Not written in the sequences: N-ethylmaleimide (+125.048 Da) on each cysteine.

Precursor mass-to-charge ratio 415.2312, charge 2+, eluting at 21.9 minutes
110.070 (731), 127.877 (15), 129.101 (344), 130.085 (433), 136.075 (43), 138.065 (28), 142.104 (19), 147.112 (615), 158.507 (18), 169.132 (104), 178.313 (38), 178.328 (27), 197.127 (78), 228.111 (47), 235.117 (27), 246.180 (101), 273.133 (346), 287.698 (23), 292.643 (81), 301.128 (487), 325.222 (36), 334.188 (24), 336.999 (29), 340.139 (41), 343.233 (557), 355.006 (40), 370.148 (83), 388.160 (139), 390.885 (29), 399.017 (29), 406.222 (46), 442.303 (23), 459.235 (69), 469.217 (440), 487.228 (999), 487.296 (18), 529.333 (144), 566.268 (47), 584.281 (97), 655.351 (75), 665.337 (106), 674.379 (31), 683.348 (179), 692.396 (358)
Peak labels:
y1 +K: 147.112
y2 +V: 246.180
y3 +P: 343.233
y4 +V: 442.303
y5 +S: 529.333
y6 +Y: 692.396
b2 +HY: 301.128
b3 +S: 388.160
b4 +V: 487.228
b5 +P: 584.281
b5++: 292.643
b6 +V: 683.348
y1-H2O: 129.101
y1-NH3: 130.085
y3-H2O: 325.222
y6-H2O: 674.379
b3-H2O: 370.148
b4-H2O: 469.217
b5-H2O: 566.268
b6-H2O: 665.337
a2: 273.133
a4: 459.235
a6: 655.351
p-H2O++: 406.222
internal VP-CO: 169.132
internal VP: 197.127
Imm-H: 110.070
Imm-Y: 136.075
First choice: HYSVPVK
Confidence: 0.99
Modified residues: none | Chemical formula: C39H60N10O10 | Share of listed intensity explained: 94% | Cleavages seen: 6 of 6 | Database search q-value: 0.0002 | Stretches of unproven order: none

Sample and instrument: The study covers Yarrowia lipolytica and Rhodotorula toruloides. Experimental condition: strain: IFO0880; material: cells; method: label-free data-dependent acquisition, Orbitrap Fusion Lumos. The protein sample was treated with trypsin for digestion. The method of fragmentation was HCD.